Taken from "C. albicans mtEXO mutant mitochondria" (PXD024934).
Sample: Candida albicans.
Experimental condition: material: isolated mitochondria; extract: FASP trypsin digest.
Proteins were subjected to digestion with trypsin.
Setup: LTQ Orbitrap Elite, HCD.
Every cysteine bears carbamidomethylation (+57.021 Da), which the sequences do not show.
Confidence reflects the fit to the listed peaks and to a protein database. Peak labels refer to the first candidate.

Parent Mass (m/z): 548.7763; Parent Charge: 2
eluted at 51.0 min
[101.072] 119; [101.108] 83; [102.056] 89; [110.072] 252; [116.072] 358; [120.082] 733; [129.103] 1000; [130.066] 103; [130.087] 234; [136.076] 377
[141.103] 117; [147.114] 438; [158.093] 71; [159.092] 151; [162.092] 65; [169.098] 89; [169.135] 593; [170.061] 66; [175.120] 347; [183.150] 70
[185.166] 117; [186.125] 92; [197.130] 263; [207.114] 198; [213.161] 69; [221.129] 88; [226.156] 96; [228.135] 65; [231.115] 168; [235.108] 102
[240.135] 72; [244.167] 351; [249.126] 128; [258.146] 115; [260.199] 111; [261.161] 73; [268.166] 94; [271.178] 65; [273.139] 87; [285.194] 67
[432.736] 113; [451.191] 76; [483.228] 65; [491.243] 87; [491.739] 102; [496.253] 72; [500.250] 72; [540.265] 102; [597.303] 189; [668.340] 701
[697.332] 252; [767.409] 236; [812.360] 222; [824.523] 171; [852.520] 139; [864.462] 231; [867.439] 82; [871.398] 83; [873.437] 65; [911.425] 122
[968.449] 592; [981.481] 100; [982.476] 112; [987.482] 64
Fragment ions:
  101.07 immonium Q
  101.11 a_1
  116.07 y_1
  120.08 immonium F
  169.10 b_2-NH3
  186.13 b_2
  268.17 b_3-NH3
  285.19 b_3
  491.24 b_9²⁺
  540.27 p-NH3²⁺
  668.34 b_6
  812.36 y_7
  867.44 b_8
  911.43 y_8
  968.45 y_9
  981.48 b_9
Best candidate: KGVDFVAQNP and a sodium ion in place of a proton (+21.982 Da), position not fixed by the fragments
ID confidence: 90%
From protein: Malate dehydrogenase (MDH1-1, Q5AMP4); Position in protein: 323-332; Precursor neutral mass: 1095.538 Da